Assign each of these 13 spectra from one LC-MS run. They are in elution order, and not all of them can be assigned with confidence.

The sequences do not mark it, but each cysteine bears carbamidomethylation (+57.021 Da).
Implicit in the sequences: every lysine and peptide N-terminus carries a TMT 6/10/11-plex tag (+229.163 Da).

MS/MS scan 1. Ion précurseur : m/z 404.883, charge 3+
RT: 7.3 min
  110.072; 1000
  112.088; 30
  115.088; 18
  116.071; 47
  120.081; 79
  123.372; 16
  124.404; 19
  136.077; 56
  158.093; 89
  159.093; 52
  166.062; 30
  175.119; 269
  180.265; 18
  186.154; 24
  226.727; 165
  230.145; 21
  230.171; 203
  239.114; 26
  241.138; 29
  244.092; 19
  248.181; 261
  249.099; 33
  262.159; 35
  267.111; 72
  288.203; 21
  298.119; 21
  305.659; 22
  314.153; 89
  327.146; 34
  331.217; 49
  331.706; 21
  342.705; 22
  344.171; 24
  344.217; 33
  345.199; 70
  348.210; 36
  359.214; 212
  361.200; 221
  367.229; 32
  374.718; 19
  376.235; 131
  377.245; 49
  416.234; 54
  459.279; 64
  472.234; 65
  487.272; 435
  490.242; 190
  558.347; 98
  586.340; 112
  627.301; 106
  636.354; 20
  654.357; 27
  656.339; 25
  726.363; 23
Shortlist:
#1 EQVHEWR, 90%
Bonds covered: 6 of 6; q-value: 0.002
Fragment annotation: 110.072 -> Imm-H, 487.272 -> b_2+, 175.119 -> y_1+, 361.200 -> y_2+, 359.214 -> b_1+, 230.171 -> whole tag, 490.242 -> y_3+, 586.340 -> b_3+, 627.301 -> y_4+, 558.347 -> a_3+, 314.153 -> y_4++, 158.093 -> y_1-NH3+, 267.111 -> int. HE, 472.234 -> y_3-H2O+, 459.279 -> a_2+, 159.093 -> Imm-W, 331.217 -> a_1+, 249.099 -> int. HE-H2O, 112.088 -> Imm-R-NH3, 239.114 -> int. HE-CO, 344.171 -> y_2-NH3+, 726.363 -> y_5+

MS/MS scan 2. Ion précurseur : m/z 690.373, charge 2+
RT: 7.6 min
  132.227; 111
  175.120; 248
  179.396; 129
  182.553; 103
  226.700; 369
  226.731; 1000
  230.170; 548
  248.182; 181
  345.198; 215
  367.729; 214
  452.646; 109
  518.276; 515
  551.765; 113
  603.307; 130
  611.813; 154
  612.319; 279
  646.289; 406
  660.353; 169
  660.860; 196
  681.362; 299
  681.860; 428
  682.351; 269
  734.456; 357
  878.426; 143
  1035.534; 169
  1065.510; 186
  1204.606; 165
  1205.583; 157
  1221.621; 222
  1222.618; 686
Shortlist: none found

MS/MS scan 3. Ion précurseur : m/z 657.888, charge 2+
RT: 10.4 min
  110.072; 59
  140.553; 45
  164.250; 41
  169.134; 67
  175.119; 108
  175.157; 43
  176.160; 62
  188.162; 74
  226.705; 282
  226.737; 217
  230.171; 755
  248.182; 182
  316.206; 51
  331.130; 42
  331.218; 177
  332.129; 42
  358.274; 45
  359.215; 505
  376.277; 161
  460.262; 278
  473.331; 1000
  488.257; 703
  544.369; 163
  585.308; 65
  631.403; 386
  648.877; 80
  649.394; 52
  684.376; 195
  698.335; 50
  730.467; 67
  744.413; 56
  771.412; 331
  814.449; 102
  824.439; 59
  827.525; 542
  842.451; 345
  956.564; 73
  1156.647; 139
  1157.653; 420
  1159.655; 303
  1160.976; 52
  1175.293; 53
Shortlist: unassigned

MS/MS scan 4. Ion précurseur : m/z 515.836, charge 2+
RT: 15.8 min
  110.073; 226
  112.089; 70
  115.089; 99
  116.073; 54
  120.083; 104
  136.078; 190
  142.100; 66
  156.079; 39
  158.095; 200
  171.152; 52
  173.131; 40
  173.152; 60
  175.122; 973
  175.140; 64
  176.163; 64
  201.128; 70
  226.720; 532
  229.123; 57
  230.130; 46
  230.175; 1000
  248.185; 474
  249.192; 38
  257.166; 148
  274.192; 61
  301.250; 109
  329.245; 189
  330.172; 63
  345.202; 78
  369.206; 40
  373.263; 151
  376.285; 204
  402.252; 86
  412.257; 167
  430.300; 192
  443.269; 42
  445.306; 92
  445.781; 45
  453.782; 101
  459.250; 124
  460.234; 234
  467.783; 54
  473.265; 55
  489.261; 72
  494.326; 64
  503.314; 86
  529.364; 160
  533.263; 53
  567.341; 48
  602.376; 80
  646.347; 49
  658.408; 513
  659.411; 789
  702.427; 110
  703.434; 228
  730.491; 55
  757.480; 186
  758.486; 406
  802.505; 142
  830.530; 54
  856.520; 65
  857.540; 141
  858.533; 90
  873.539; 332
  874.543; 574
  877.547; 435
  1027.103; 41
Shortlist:
#1 VTVEVVR, 95%
Bonds covered: 5 of 6; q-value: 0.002
Fragment annotation: 230.175 -> whole tag, 175.122 -> y_1+, 658.408 -> b_4+, 158.095 -> y_1-NH3+, 329.245 -> b_1+, 757.480 -> b_5+, 529.364 -> b_3+, 373.263 -> y_3+, 257.166 -> y_2-NH3+, 702.427 -> y_6+, 301.250 -> a_1+, 112.089 -> Imm-R-NH3, 330.172 -> int. TVE, 274.192 -> y_2+

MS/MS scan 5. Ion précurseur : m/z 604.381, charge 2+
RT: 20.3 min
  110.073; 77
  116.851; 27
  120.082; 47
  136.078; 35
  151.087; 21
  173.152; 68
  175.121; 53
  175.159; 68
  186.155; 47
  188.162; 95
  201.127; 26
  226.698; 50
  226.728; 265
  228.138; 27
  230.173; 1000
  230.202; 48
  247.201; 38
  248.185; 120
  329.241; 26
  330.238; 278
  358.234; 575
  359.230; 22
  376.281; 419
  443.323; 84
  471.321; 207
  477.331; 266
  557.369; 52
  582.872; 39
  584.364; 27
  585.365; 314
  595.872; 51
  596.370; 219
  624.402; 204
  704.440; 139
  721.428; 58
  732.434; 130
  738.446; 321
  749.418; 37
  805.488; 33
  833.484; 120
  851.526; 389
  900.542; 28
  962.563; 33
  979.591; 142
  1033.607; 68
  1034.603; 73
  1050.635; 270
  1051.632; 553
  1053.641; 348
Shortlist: unidentified

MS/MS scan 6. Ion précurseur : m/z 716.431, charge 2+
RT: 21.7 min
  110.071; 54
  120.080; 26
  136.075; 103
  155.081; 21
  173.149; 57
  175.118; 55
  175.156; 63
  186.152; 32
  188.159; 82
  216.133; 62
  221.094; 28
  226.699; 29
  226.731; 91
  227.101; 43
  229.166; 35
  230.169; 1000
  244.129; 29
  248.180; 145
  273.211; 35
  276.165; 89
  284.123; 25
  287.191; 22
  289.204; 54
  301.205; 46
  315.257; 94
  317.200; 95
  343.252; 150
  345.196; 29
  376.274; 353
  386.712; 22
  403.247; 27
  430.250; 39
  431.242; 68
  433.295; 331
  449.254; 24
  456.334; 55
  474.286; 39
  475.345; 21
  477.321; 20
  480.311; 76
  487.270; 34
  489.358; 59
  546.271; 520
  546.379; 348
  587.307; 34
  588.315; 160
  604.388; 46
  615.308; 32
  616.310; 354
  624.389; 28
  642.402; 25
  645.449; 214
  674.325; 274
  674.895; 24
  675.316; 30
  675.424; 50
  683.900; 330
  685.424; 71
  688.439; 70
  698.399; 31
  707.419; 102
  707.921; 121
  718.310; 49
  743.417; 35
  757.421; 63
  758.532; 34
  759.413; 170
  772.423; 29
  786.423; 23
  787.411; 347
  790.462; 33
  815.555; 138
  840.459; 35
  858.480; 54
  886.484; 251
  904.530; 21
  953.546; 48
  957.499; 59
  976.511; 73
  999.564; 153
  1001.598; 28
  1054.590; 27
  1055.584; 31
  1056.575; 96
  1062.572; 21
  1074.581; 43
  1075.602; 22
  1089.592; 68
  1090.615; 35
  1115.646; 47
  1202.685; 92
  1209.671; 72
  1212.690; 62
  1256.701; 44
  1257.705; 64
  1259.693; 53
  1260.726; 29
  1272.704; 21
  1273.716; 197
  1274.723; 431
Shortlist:
#1 IIDDAELGK, 85%
#2 IIDADELGK, 5%
The peaks leave doubt about the order of one residue pair.
Bonds covered: 7 of 8; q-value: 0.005
Fragment annotation, taking the likeliest candidate: 230.169 -> whole tag, 376.274 -> y_1+, 546.379 -> y_3+, 433.295 -> y_2+, 886.484 -> b_6+, 999.564 -> b_7+, 343.252 -> b_1+, 707.921 -> precursor-NH3++, 707.419 -> precursor-H2O++, 1056.575 -> b_8+, 315.257 -> a_1+, 976.511 -> y_7+, 431.242 -> y_6++, 1089.592 -> y_8+, 757.421 -> b_5+, 456.334 -> b_2+, 858.480 -> a_6+, 675.424 -> y_4+
Probable second peptide in the scan: SNDAGIVLGK (2+, m/z 716.44): 546.271 -> b_3+, 645.449 -> y_4+, 674.325 -> b_5+, 758.532 -> y_5+, 787.411 -> b_6+, 815.555 -> y_6+, 1115.646 -> y_9+

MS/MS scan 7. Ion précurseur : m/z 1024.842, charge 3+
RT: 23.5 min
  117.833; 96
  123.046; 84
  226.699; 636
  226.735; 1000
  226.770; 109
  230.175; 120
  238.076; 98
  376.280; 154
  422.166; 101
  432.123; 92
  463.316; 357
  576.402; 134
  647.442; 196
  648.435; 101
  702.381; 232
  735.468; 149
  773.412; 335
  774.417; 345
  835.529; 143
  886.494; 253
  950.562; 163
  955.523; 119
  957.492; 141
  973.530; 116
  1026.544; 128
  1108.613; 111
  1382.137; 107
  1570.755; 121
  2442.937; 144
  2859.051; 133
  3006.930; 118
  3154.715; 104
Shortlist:
#1 GTAGGEAISISGCDDDQTSADTSALSK, 90%
Bonds covered: 11 of 26; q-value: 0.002
Fragment annotation: 463.316 -> y_2+, 773.412 -> b_7+, 886.494 -> b_8+, 702.381 -> b_6+, 647.442 -> y_4+, 950.562 -> y_7+, 376.280 -> y_1+, 835.529 -> y_6+, 576.402 -> y_3+, 230.175 -> whole tag, 955.523 -> b_9-H2O+, 973.530 -> b_9+, 1108.613 -> y_9+, 648.435 -> y_4+ isotope

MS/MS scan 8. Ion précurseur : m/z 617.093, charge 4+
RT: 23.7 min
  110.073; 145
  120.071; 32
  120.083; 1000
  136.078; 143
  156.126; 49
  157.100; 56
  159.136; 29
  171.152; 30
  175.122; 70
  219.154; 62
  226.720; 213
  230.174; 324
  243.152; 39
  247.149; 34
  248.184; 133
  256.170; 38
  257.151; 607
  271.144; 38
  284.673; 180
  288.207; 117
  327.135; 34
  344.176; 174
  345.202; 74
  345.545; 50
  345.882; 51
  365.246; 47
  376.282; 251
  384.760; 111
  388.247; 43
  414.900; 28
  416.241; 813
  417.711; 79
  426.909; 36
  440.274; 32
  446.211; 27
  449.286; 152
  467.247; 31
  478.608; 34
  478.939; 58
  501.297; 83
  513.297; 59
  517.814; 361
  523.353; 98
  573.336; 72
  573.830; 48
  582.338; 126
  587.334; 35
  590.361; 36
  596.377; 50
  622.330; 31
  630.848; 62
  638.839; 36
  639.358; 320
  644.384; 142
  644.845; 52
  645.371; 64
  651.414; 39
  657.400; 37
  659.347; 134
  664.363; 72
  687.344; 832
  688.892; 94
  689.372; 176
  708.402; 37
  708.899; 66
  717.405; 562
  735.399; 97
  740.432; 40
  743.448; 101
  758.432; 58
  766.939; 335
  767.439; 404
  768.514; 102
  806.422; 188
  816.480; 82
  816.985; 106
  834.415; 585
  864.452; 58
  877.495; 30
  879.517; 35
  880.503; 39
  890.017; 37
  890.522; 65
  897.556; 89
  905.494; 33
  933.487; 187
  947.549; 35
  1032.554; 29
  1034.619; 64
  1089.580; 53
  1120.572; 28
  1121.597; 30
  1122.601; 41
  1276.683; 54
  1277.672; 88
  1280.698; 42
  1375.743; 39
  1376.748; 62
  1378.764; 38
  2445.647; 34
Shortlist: no peptide assigned

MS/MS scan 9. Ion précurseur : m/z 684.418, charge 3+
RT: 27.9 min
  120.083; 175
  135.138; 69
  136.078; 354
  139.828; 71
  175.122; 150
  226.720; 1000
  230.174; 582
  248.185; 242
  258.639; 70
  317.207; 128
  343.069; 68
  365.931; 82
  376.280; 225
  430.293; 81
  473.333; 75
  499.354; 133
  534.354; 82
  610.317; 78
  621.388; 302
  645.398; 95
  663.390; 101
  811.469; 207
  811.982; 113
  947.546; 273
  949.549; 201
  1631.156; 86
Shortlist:
#1 SLPLKEDFEASK, 95%
Bonds covered: 7 of 11; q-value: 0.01
Fragment annotation: 230.174 -> whole tag, 621.388 -> b_7++, 376.280 -> y_1+, 811.469 -> y_10++, 120.083 -> Imm-F, 499.354 -> b_5++, 317.207 -> b_1+, 811.982 -> y_10++ isotope, 663.390 -> y_4+, 534.354 -> y_3+, 430.293 -> b_2+

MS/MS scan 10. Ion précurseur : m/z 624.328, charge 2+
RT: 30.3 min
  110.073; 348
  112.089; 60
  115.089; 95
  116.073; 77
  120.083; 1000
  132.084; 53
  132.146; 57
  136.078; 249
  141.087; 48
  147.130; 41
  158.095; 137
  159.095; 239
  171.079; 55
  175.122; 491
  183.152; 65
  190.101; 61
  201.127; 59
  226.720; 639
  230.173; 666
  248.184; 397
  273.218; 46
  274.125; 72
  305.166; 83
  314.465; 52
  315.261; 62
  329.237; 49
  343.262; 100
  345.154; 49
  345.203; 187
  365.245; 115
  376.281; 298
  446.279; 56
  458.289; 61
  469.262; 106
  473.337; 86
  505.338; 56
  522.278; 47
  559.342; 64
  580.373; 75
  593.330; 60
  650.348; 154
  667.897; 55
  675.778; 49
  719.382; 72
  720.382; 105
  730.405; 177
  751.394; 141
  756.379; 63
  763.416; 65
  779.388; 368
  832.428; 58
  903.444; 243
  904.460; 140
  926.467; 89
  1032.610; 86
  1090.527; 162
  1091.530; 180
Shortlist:
#1 DFTGEFFR, 95%
Bonds covered: 7 of 7; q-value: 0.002
Fragment annotation: 120.083 -> Imm-F, 230.173 -> whole tag, 175.122 -> y_1+, 779.388 -> b_5+, 903.444 -> y_7+, 345.203 -> b_1+, 650.348 -> b_4+, 751.394 -> a_5+, 904.460 -> y_7+ isotope, 158.095 -> y_1-NH3+, 469.262 -> y_3+, 926.467 -> b_6+, 305.166 -> y_2-NH3+, 756.379 -> y_6+, 112.089 -> Imm-R-NH3, 593.330 -> b_3+

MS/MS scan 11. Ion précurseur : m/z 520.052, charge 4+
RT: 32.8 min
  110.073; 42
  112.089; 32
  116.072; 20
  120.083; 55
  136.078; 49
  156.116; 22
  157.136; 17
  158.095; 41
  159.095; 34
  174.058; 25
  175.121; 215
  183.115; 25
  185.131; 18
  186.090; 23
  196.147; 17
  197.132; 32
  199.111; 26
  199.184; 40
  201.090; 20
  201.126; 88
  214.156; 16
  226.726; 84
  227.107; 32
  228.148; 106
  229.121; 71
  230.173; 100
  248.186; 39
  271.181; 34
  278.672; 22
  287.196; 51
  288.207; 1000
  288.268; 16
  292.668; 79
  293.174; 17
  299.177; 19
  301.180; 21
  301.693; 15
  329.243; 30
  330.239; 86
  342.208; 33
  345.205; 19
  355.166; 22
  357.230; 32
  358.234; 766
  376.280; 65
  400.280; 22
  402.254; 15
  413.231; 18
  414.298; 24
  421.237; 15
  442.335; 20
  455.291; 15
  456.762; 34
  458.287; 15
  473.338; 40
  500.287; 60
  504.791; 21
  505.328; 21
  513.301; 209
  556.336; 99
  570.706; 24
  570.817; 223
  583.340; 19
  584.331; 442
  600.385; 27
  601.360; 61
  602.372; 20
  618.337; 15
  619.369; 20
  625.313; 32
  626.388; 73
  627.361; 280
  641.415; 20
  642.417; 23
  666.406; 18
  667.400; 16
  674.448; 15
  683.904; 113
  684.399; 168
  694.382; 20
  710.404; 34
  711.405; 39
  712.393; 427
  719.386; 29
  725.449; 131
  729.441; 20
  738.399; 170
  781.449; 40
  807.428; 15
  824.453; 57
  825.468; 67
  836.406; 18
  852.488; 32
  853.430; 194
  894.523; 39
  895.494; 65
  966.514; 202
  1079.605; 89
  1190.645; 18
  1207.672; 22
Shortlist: no confident match

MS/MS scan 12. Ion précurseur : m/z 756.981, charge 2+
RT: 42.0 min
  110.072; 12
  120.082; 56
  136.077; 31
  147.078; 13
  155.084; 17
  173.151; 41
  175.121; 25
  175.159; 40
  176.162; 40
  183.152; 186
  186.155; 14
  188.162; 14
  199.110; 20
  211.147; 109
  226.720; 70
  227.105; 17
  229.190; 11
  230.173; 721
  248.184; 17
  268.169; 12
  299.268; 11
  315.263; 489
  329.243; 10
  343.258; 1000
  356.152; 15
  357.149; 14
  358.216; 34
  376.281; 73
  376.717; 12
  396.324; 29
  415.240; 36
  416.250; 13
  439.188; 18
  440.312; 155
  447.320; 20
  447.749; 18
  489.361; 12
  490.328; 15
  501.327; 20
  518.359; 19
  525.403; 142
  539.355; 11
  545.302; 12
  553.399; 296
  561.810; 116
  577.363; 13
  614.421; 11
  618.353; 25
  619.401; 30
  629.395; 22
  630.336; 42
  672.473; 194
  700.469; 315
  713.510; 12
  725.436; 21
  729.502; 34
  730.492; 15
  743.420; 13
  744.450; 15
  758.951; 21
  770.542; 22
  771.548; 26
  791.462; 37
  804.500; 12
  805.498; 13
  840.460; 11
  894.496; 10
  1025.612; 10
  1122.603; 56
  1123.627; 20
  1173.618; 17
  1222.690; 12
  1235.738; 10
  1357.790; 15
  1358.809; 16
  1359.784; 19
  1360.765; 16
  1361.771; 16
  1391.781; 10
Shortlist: no reliable match

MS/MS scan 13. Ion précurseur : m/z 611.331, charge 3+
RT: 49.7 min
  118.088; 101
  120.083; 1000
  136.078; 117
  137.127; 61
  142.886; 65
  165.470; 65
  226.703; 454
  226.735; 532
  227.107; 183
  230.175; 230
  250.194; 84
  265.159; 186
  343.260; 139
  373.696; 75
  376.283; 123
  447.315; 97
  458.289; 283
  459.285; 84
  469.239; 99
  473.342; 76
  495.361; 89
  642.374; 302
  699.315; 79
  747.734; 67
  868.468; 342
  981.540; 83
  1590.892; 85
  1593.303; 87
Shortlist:
#1 LDPSPELEEASGIFV, 98%
Bonds covered: 6 of 14; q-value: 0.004
Fragment annotation: 120.083 -> Imm-F, 868.468 -> b_6+, 642.374 -> b_4+, 458.289 -> b_2+, 230.175 -> whole tag, 265.159 -> y_2+, 227.107 -> int. PE, 343.260 -> b_1+, 118.088 -> y_1+, 469.239 -> int. PELE, 459.285 -> b_2+ isotope

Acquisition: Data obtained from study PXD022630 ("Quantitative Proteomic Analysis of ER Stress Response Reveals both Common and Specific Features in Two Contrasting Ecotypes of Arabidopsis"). Origin (species): Arabidopsis thaliana. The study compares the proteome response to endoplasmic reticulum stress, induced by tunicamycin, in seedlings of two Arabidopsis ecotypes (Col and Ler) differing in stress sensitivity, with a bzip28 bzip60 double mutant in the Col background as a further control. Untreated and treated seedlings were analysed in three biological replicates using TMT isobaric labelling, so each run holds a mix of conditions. The proteins underwent trypsin digestion. Fragmentation was carried out by HCD, with Q Exactive as the instrument.